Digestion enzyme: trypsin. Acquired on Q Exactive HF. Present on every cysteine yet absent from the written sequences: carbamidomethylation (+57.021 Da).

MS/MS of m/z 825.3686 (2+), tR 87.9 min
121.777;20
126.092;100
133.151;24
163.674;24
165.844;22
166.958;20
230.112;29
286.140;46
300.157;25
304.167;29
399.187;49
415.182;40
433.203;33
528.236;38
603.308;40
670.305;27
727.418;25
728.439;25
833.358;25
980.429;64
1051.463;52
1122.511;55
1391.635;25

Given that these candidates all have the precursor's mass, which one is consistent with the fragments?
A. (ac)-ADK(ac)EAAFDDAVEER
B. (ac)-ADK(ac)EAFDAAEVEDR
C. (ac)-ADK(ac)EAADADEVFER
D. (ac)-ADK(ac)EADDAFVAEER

Answer: A

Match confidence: very high
Identified fragments: {"126.092": "imm K(ac)-NH3", "980.429": "y8", "1122.511": "y10", "1051.463": "y9", "399.187": "b3", "286.140": "internal-DK(ac)", "603.308": "y5", "415.182": "internal-DK(ac)E", "528.236": "b4", "433.203": "y3", "304.167": "y2", "670.305": "b6", "300.157": "internal-K(ac)E", "833.358": "y7"}